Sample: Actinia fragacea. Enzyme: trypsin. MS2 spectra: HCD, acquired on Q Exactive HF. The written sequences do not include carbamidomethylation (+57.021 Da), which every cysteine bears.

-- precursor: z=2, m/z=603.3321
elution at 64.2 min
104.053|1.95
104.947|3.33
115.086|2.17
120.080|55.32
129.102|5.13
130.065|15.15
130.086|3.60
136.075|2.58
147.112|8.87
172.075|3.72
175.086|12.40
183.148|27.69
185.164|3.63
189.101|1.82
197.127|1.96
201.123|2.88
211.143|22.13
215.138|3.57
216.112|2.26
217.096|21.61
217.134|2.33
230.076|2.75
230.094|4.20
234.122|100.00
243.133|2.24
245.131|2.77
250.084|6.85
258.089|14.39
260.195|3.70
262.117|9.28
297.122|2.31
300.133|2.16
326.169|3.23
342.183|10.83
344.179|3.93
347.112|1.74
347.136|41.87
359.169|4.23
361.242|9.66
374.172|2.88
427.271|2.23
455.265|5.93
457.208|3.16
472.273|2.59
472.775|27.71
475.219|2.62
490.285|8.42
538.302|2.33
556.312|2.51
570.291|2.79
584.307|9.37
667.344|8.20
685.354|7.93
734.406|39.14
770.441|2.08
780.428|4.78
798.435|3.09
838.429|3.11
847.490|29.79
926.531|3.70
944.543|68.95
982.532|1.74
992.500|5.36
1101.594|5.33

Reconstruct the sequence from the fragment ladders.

Precursor neutral mass is 1204.650 Da (m/z 603.3321, charge state 2+).

y ions: C-terminus first, starting mass water plus a proton (19.018):
y1 147.112: +128.094 = K
y2 260.195: +113.083 = L/I
y3 361.242: +101.047 = T
y4 490.285: +129.043 = E
y6 734.406: +244.121 = a mass that would fit F + P, or L/I + M
y7 847.490: +113.084 = L/I
y8 944.543: +97.053 = P
Step from the final y ion to the whole peptide (MH+): 261.11 = a mass that would fit F + N

Beginning at a proton (1.007), read the b ions from the N-terminus:
b2 262.117: +261.110 = a mass that would fit F + N
b3 359.169: +97.052 = P

Combined: [261.110]PL[244.121]ETLK. These steps give only the mass of each gap. Mass does not tell L from I, so L stands for either.

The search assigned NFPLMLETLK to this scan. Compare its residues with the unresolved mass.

The gap of 261.110 is NF, calculated 261.111.
The gap of 244.121 is ML, calculated 244.125.
The whole peptide comes to 1204.653 Da, against 1204.650 measured.

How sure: firm
Assigned peaks: 104.053 [immonium M], 120.080 [immonium F], 129.102 [y(1)-H2O], 130.086 [y(1)-NH3], 147.112 [y(1)], 183.148 [internal-PL-CO], 197.127 [internal-TL-H2O], 211.143 [internal-PL], 215.138 [internal-TL], 217.134 [internal-LM-CO], 234.122 [a(2)], 243.133 [internal-LE], 245.131 [internal-LM], 260.195 [y(2)], 262.117 [b(2)], 326.169 [internal-LET-H2O], 342.183 [internal-PLM], 344.179 [internal-LET], 359.169 [b(3)], 361.242 [y(3)], 374.172 [internal-MLE], 455.265 [internal-PLML], 472.273 [y(4)-H2O], 472.775 [y(8)++], 475.219 [internal-MLET], 490.285 [y(4)], 584.307 [internal-PLMLE], 685.354 [internal-PLMLET], 734.406 [y(6)], 847.490 [y(7)], 926.531 [y(8)-H2O], 944.543 [y(8)]